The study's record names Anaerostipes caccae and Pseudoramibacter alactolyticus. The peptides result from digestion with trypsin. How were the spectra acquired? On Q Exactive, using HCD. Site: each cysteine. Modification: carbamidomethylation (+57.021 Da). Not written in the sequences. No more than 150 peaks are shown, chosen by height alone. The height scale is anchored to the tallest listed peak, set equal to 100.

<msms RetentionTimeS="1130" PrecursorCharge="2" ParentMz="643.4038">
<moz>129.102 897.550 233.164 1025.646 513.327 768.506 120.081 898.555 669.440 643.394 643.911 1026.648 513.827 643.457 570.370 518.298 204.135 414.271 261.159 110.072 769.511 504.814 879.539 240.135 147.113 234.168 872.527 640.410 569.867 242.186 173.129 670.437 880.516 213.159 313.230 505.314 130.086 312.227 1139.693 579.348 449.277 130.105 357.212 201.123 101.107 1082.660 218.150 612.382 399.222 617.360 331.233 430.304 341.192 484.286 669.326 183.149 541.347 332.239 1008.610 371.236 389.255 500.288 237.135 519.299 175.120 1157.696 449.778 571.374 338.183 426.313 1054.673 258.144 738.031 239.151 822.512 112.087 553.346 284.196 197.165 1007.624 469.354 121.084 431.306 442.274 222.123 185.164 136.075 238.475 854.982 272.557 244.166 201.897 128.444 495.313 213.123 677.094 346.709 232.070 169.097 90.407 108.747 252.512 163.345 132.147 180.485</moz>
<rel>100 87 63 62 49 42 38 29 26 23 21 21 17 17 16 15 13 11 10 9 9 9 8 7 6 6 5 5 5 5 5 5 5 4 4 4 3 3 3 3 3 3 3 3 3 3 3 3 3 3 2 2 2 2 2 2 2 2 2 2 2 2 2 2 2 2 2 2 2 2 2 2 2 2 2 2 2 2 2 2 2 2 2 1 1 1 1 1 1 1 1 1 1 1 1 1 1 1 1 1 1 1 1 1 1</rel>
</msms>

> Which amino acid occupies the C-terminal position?
It is lysine (K).

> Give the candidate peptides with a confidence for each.
FIKEVVRPIGK, probability 99%

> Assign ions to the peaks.
101.107 [K immonium], 112.087 [R-NH3 immonium], 120.081 [F immonium], 121.084 [F immonium iso1], 129.102 [y1-H2O], 130.086 [y1-NH3], 130.105 [y1-H2O iso1], 147.113 [y1], 204.135 [y2], 233.164 [a2], 234.168 [a2 iso1], 240.135 [KE-H2O internal], 242.186 [IK internal], 258.144 [KE internal], 261.159 [b2], 357.212 [KEV internal], 389.255 [b3], 414.271 [y4], 449.277 [y8(2+)], 449.778 [y8(2+) iso1], 484.286 [EVVR internal], 500.288 [b4-H2O], 504.814 [y9-NH3(2+)], 505.314 [y9-NH3(2+) iso1], 513.327 [y9(2+)], 513.827 [y9(2+) iso1], 518.298 [b4], 519.299 [b4 iso1], 553.346 [y5-NH3], 569.867 [y10(2+)], 570.370 [y5], 571.374 [y5 iso1], 617.360 [b5], 669.440 [y6], 768.506 [y7], 769.511 [y7 iso1], 872.527 [b7], 879.539 [y8-H2O], 880.516 [y8-NH3], 897.550 [y8], 898.555 [y8 iso1], 1007.624 [y9-H2O], 1008.610 [y9-NH3], 1025.646 [y9], 1026.648 [y9 iso1], 1054.673 [a9], 1082.660 [b9], 1139.693 [b10]